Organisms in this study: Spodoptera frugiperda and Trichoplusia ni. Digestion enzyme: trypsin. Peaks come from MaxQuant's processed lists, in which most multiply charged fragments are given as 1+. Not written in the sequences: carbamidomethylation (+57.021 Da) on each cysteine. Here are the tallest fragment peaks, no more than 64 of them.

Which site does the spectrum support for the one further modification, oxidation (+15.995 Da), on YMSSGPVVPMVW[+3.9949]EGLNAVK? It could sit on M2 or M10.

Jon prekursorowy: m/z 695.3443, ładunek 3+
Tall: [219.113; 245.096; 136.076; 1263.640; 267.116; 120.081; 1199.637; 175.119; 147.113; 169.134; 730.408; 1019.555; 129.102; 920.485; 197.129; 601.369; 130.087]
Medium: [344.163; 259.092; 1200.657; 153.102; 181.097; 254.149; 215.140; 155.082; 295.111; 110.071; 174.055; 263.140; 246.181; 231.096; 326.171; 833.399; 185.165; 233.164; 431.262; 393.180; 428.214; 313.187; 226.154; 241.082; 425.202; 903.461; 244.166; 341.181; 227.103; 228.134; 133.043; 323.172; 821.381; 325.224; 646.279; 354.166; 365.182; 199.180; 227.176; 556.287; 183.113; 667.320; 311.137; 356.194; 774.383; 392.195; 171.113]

The site that agrees with b2 at 295.111, b8 at 821.381 and y11 at 1263.640 is M10 and not M2. The modified site is M10, giving YMSSGPVVPM[+15.9949]VW[+3.9949]EGLNAVK.

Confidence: high
Other possibilities: YMSSGPVVP[+15.9949]MVW[+3.9949]EGLNAVK [very low]
Fragment ions (top candidate):
| m/z | ion |
|---|---|
| 136.076 | Imm-Y |
| 1263.640 | y11 |
| 267.116 | a2 |
| 1199.637 | y11-CH4SO |
| 147.113 | y1 |
| 730.408 | y7 |
| 1019.555 | y9 |
| 129.102 | y1-H2O |
| 920.485 | y8 |
| 601.369 | y6 |
| 130.087 | y1-NH3 |
| 344.163 | int. VPM[+15.9949] |
| 254.149 | int. GPV |
| 295.111 | b2 |
| 246.181 | y2 |
| 431.262 | y4 |
| 903.461 | y8-NH3 |
| 341.181 | int. SGPV |
| 821.381 | b8 |
| 356.194 | int. GLNA |